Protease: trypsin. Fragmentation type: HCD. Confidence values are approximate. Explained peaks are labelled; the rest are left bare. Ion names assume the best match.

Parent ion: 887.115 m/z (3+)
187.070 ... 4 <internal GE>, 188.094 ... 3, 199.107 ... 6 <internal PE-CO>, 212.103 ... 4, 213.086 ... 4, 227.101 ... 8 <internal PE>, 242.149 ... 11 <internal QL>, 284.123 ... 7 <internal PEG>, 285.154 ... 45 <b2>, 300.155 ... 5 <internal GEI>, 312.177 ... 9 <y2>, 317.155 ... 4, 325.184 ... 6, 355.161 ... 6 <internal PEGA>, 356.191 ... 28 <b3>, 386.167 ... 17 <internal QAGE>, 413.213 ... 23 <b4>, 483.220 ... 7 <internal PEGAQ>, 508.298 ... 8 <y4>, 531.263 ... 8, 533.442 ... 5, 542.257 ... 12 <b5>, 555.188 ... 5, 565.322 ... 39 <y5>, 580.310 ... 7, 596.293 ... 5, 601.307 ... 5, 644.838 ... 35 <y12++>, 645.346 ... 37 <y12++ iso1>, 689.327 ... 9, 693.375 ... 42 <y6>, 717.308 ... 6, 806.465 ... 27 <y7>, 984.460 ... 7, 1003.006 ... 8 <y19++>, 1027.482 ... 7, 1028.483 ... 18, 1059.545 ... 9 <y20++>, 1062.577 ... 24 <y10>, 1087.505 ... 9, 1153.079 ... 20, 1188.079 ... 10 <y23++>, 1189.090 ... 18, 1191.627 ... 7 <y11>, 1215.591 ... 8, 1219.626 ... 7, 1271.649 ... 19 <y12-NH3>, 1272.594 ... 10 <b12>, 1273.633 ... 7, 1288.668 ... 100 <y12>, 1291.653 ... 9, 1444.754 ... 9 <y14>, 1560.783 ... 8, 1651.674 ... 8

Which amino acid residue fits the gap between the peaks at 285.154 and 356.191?
The difference is 71.037, which corresponds to alanine (A), residue mass 71.037.

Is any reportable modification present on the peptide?
Yes, it has carbamylation on the N-terminus.

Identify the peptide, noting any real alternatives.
{"(+43.01)-IQAGEIGEMKDGVPEGAQLQGPVHR": "99%"}

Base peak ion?
The ion y12 gives the peak at m/z 1288.668; it corresponds to the last 12 residues (PEGAQLQGPVHR), charge 1+.

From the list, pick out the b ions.
b2, b3, b4, b5 and b12.

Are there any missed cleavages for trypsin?
1, after K10.